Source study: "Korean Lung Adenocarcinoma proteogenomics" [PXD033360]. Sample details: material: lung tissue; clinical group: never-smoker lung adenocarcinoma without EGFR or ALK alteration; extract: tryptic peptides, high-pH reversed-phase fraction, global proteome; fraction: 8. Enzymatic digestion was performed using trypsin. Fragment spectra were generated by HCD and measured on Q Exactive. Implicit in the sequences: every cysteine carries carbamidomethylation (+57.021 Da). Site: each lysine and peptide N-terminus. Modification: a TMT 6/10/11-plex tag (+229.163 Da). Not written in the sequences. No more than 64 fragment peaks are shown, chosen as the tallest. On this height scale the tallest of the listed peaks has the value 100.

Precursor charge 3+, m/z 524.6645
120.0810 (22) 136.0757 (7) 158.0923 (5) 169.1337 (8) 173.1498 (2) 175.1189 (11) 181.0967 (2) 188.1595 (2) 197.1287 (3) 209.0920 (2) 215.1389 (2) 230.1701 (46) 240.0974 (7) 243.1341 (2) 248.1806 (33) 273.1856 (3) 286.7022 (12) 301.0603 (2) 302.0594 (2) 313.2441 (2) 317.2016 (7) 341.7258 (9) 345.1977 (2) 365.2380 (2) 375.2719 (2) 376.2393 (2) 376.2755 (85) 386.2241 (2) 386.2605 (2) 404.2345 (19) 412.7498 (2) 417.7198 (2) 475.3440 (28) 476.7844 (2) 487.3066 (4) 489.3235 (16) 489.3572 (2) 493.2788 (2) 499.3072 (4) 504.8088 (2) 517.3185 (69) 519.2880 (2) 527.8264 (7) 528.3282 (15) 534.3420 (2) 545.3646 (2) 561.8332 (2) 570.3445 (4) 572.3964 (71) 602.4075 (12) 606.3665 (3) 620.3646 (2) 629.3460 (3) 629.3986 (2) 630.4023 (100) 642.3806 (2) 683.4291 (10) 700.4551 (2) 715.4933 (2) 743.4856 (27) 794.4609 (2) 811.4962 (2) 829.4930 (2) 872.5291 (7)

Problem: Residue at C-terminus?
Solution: Lysine, K.

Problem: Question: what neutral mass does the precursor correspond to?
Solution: The neutral mass is 1570.972 Da, from (m/z − 1.00728) × 3.

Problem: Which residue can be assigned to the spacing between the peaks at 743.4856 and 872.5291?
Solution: The residue matching the gap of 129.0435 is glutamate (E), residue mass 129.0426.

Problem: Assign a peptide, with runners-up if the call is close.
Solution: SSLLIEQPVK
Chance of being right: 99%

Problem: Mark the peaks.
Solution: 169.13 int. PV-CO, 197.13 int. PV, 215.14 int. IE-CO, 230.17 cleaved tag, 243.13 int. IE, 286.70 y3^2, 317.20 b1, 376.24 a2, 376.28 y1, 386.22 b2-H2O, 404.23 b2, 475.34 y2, 489.32 a3, 499.31 b3-H2O, 517.32 b3, 572.40 y3, 602.41 a4, 630.40 b4, 683.43 y4-NH3, 700.46 y4, 715.49 a5, 743.49 b5, 829.49 y5, 872.53 b6

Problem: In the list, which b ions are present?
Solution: b1, b2, b3, b4, b5 and b6.

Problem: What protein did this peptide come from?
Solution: Polyhomeotic-like protein 3 (PHC3, Q8NDX5), residues 723 to 732.